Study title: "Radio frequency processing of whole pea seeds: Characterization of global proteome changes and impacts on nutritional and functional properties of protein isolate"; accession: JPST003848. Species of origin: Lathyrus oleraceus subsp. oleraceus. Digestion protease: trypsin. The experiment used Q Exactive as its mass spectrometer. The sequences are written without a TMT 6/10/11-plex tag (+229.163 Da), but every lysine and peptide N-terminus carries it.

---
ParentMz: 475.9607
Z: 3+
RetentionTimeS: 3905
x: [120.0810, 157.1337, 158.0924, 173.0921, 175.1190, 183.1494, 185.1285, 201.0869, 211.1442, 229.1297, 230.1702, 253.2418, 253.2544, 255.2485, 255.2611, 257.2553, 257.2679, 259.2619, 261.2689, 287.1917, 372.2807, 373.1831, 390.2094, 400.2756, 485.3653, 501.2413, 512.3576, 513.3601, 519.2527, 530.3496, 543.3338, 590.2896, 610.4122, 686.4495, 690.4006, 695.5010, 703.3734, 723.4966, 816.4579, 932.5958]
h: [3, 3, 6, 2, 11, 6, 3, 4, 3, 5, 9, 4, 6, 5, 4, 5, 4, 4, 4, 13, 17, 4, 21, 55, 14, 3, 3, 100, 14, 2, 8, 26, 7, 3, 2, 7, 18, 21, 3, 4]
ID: GLIPILAEGSAR - high, 99%
PTMs: only the fixed ones | Explained intensity: 86% | Bonds covered: 9 of 11 | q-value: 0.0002 | Organism: Pisum sativum | Stretches of unproven order: G9-A11
Peak annotations: y1 at 175.1190, y4 at 390.2094, y5 at 519.2527, y6 at 590.2896, y7 at 703.3734, y8 at 816.4579, b1 at 287.1917, b2 at 400.2756, b3 at 513.3601, b4 at 610.4122, b5 at 723.4966, y1-NH3 at 158.0924, y2-NH3 at 229.1297, y4-NH3 at 373.1831, y5-H2O at 501.2413, a2 at 372.2807, a3 at 485.3653, a5 at 695.5010, internal LA-CO at 157.1337, internal AE-CO at 173.0921, internal IP-CO at 183.1494, internal LA at 185.1285, internal AE at 201.0869, internal IP at 211.1442, cleaved tag at 230.1702